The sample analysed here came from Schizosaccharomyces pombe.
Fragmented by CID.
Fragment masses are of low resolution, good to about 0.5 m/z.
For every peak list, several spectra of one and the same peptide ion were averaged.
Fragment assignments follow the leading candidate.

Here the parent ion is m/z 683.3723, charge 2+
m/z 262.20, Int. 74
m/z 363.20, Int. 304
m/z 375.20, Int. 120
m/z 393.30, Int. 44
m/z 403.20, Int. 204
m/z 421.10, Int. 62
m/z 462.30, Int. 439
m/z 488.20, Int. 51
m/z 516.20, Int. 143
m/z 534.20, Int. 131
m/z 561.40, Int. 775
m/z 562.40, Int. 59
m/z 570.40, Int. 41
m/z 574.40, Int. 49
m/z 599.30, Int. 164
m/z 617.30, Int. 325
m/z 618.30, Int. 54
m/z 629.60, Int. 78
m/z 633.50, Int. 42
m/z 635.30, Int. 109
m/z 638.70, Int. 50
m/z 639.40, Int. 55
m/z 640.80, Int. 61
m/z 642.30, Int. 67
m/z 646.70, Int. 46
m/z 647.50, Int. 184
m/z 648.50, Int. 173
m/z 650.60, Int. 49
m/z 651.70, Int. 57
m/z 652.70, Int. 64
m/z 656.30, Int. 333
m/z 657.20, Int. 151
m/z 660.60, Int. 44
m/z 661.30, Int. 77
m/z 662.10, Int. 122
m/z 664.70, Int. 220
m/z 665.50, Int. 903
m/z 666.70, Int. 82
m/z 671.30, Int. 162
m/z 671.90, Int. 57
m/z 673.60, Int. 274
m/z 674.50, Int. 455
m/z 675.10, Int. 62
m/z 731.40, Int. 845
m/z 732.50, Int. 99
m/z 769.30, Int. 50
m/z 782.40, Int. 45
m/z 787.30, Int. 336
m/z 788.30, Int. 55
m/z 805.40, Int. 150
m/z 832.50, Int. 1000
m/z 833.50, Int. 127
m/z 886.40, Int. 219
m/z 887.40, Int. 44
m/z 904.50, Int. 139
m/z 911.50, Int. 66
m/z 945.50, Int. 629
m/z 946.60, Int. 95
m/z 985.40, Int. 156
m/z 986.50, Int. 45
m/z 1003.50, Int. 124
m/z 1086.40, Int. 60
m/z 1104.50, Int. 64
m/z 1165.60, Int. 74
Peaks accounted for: y2 (262.20), y3 (363.20), y4 (462.30), y5 (561.40), y7 (731.40), y8 (832.50), y9 (945.50), y11 (1165.60), b4 (421.10), b5 (534.20), b6 (635.30), b8 (805.40), b9 (904.50), b10 (1003.50), b11 (1104.50), b4-18 (403.20), b5-18 (516.20), b6-18 (617.30), b9-18 (886.40), a4 (393.30), y5+i (562.40), b6-18+i (618.30), y7+i (732.50), y8+i (833.50), b9-18+i (887.40), y9+i (946.60)
Proposed sequence: EAGYLTGIVVTSR, very high
Modifications: none
Calculated monoisotopic mass: 1364.7300 Da
Cleavages seen: 8 of 12
Source protein: Alkaline phosphatase (SPBC14F5.13c, O60109)
Location: 151-163
Taxon: Schizosaccharomyces pombe